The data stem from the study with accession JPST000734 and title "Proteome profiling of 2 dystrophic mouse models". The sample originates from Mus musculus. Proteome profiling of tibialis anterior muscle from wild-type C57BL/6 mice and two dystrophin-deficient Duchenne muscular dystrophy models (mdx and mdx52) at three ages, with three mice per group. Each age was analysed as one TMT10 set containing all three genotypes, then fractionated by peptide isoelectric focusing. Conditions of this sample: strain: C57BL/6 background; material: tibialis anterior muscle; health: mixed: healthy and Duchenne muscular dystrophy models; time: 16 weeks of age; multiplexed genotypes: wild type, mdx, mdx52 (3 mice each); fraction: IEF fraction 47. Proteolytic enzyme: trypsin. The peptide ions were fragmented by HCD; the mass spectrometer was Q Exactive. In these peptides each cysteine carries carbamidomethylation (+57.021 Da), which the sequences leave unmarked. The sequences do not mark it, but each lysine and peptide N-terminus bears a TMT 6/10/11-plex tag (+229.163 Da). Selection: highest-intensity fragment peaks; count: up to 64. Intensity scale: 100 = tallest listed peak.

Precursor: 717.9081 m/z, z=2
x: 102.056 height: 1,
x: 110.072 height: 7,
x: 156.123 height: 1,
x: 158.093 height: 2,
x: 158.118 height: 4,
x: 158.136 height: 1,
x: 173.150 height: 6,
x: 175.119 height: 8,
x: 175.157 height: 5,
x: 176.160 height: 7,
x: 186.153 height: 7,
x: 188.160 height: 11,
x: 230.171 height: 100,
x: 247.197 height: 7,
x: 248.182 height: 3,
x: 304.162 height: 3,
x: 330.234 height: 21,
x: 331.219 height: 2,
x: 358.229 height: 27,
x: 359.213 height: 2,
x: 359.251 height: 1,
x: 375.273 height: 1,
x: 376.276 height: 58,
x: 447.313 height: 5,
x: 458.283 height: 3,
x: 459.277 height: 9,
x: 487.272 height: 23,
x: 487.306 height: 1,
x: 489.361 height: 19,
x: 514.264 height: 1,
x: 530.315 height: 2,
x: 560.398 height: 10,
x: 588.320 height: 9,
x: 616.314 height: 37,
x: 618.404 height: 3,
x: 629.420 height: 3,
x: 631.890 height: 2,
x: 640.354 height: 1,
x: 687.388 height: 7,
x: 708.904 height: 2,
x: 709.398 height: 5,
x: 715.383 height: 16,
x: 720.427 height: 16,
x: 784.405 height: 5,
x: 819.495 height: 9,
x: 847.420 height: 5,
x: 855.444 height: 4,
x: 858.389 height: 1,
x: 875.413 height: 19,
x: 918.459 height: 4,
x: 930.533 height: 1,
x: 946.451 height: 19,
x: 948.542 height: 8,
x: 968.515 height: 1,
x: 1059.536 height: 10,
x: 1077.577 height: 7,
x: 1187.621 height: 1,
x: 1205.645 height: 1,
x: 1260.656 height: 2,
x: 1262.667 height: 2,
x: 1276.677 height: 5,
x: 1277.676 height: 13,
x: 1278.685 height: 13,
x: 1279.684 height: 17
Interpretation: QEEVCAIK, near certain
Elemental formula: C56[13C]8H109N13[15N]2O19S
Precursor error: +4.4 ppm
Cleavages seen: 7 of 7
Protein: Sodium channel protein type 4 subunit alpha (Scn4a, Q9ER60)
Protein's organism: Mus musculus
Annotated peaks:
m/z 102.06: imm(E)
m/z 230.17: intact tag
m/z 330.23: a1
m/z 358.23: b1
m/z 359.25: y1-NH3
m/z 376.28: y1
m/z 459.28: a2
m/z 487.27: b2
m/z 489.36: y2
m/z 560.40: y3
m/z 588.32: a3
m/z 616.31: b3
m/z 687.39: a4
m/z 708.90: precursor-H2O++
m/z 709.40: precursor-NH3++
m/z 715.38: b4
m/z 720.43: y4
m/z 819.50: y5
m/z 847.42: a5
m/z 858.39: b5-NH3
m/z 875.41: b5
m/z 918.46: a6
m/z 930.53: y6-H2O
m/z 946.45: b6
m/z 948.54: y6
m/z 1059.54: b7
m/z 1077.58: y7